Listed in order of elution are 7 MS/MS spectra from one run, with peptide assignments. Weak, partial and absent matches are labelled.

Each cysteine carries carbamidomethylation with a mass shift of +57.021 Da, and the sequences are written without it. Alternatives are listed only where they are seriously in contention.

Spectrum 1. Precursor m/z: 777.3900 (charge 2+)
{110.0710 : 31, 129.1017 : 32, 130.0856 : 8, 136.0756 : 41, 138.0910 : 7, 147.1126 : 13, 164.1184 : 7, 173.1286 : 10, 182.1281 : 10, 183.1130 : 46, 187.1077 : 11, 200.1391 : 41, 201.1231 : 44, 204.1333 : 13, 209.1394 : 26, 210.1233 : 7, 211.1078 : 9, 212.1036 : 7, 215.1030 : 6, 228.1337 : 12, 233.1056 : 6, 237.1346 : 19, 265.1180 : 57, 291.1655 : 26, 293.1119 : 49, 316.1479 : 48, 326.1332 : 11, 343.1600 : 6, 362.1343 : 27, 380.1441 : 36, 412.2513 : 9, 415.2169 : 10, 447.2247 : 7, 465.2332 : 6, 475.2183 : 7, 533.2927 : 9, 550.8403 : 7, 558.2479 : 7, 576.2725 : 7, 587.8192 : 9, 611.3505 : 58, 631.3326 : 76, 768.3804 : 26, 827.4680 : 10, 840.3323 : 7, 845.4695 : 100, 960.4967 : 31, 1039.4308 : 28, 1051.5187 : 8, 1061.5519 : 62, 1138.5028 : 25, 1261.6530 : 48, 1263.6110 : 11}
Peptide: no reliable match

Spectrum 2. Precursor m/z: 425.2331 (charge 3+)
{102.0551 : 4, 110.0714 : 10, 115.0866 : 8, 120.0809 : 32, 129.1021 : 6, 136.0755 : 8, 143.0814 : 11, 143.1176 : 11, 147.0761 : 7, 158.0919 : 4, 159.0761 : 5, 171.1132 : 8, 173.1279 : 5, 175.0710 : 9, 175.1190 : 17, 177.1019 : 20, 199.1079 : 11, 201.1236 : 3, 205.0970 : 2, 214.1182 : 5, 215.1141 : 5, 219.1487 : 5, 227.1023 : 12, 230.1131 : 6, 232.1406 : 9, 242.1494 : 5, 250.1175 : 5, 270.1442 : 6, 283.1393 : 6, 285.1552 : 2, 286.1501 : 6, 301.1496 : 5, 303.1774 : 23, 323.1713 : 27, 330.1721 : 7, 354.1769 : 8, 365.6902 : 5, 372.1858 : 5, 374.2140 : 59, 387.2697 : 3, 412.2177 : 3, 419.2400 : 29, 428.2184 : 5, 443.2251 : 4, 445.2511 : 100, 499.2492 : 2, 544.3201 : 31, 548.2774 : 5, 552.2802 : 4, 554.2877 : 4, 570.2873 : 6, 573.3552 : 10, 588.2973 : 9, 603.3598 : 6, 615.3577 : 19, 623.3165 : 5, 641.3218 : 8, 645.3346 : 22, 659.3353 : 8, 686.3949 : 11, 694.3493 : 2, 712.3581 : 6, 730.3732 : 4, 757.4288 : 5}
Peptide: SSISAAAAAVAAAGR, secure
Modified residues: none; Elemental formula: C52H92N18O19; Error: -0.9 ppm; Stretches of unproven order: I3-A6
Annotated peaks:
int. AA-CO: 115.0866
int. AA: 143.0814
int. AV-CO: 143.1176
a2: 147.0761
y1-NH3: 158.0919
int. SA: 159.0761
int. AV: 171.1132
int. SI-CO: 173.1279
b2: 175.0710
y1: 175.1190
int. SI: 201.1236
int. AAA: 214.1182
y2-NH3: 215.1141
int. SAA: 230.1131
y2: 232.1406
int. AAV: 242.1494
b3-H2O: 270.1442
int. AAAA: 285.1552
y3-NH3: 286.1501
int. SAAA: 301.1496
y3: 303.1774
y4: 374.2140
b5-H2O: 428.2184
y5: 445.2511
b6-H2O: 499.2492
y6: 544.3201
b7-H2O: 570.2873
b7: 588.2973
y7: 615.3577
b8-H2O: 641.3218
b8: 659.3353
y8: 686.3949
b9-H2O: 712.3581
b9: 730.3732
y9: 757.4288

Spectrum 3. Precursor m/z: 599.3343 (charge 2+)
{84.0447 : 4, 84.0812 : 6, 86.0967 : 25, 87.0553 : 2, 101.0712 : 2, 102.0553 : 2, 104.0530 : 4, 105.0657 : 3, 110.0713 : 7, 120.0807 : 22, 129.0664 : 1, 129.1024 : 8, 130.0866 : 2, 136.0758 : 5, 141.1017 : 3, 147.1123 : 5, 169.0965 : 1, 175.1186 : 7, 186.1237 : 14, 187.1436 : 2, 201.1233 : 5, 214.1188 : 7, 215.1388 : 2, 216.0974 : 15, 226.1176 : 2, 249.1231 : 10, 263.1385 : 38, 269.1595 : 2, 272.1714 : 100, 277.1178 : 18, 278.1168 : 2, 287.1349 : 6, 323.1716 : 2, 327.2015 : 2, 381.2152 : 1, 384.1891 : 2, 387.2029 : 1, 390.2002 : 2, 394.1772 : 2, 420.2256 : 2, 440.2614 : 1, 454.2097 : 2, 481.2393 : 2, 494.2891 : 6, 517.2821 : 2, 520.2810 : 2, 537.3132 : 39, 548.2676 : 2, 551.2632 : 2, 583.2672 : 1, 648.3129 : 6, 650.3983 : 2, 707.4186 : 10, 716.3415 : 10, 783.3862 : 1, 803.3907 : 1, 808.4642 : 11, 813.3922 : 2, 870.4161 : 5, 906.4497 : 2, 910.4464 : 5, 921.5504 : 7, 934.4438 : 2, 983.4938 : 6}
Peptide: unknown

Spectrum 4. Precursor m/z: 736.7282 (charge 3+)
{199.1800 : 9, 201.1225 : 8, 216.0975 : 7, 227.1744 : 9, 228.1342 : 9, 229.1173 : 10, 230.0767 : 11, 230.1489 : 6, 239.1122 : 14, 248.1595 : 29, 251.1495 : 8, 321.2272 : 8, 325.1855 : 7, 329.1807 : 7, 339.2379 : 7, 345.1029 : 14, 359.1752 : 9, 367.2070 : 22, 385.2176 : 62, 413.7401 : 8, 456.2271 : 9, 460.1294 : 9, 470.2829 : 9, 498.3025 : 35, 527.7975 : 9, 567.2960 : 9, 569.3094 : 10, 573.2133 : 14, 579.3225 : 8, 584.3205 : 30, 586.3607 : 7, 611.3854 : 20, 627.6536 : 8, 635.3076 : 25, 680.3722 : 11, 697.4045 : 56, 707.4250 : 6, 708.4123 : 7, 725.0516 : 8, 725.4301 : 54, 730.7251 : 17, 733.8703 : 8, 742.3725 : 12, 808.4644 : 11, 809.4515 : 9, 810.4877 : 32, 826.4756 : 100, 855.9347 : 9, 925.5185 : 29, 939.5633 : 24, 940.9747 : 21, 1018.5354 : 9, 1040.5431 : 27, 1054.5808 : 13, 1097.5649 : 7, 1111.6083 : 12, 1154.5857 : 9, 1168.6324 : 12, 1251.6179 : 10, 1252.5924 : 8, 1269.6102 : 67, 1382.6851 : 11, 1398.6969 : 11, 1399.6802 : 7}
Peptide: unassigned

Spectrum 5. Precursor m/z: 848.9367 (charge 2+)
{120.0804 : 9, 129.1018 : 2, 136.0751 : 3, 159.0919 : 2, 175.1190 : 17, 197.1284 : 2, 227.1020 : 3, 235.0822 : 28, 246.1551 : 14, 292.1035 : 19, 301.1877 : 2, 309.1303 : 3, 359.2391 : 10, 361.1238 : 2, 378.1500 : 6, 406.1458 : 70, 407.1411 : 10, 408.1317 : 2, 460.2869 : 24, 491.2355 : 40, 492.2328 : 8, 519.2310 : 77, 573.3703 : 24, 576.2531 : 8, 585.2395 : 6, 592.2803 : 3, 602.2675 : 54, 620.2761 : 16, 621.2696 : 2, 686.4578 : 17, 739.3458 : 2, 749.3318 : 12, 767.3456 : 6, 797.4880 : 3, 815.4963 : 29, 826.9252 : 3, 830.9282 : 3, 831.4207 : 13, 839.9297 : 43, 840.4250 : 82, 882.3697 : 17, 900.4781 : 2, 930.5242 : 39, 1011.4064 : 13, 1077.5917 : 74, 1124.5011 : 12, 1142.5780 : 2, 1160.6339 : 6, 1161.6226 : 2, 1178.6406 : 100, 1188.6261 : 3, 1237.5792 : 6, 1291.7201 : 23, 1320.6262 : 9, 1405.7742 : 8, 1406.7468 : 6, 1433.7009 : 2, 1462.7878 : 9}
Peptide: HN(-nh3)GNLTFDEILTIAR, favoured
Annotated peaks:
imm F: 120.0804
y1: 175.1190
b2: 235.0822
y2: 246.1551
b3: 292.1035
y3: 359.2391
a4: 378.1500
b4: 406.1458
y4: 460.2869
a5: 491.2355
b5: 519.2310
y5: 573.3703
a6: 592.2803
b6-H2O: 602.2675
b6: 620.2761
y6: 686.4578
a7: 739.3458
b7-H2O: 749.3318
b7: 767.3456
y7-H2O: 797.4880
y7: 815.4963
p-H2O^2+: 839.9297
p-NH3^2+: 840.4250
b8: 882.3697
y8: 930.5242
b9: 1011.4064
y9: 1077.5917
b10: 1124.5011
y10-H2O: 1160.6339
y10-NH3: 1161.6226
y10: 1178.6406
b11: 1237.5792
y11: 1291.7201
b12-H2O: 1320.6262
y12: 1405.7742
b13-H2O: 1433.7009
y13: 1462.7878

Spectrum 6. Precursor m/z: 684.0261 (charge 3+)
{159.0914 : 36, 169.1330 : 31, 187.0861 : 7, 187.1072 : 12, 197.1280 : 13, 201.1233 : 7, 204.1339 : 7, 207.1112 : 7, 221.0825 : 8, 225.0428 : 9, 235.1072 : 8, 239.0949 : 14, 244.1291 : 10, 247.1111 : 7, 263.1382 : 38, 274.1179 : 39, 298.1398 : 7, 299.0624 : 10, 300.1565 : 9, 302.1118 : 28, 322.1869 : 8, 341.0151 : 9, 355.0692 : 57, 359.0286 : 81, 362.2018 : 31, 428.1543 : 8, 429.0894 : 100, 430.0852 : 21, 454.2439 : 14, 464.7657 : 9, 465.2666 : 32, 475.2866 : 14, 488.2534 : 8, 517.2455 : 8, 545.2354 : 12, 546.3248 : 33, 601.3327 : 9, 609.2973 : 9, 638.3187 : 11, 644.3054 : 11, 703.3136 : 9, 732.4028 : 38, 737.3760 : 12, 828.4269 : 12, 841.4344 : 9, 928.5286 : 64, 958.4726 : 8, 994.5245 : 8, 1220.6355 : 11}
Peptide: DWSGVVIAYEPVWAIGTGK picked at isotope +2, secure
Modified residues: none; Elemental formula: C97H142N22O27; Stretches of unproven order: D1-W2, S3-V5, I7-A8, Y9-E10, P11-V12, G16-T17, G18-K19
Annotated peaks:
imm W: 159.0914
y2-NH3: 187.1072
y2: 204.1339
int. SGV: 244.1291
a2: 274.1179
b2: 302.1118
y4: 362.2018
b4-H2O: 428.1543
int. PVWA: 454.2439
y9^2+: 464.7657
y9^2+ iso1: 465.2666
y5: 475.2866
b5: 545.2354
y6: 546.3248
b6: 644.3054
y7: 732.4028
b8: 828.4269
y9: 928.5286
y11: 1220.6355

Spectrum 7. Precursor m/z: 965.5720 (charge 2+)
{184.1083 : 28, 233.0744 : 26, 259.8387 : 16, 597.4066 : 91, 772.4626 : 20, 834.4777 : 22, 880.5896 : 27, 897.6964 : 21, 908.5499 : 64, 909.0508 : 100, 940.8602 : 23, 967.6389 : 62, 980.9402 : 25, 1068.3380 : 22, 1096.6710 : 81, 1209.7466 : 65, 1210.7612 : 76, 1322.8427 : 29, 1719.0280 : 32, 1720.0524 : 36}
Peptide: no confident match

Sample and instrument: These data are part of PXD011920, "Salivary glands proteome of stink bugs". Comparative proteomics of salivary glands from two phytophagous stink bugs, the invasive brown marmorated stink bug and the native southern green stink bug, to characterise salivary proteins potentially involved in plant-insect interactions. Salivary glands were dissected from mature females of each species and analysed by LC-MS/MS. Protein digestion was performed with trypsin. MS instrument: Q Exactive Plus.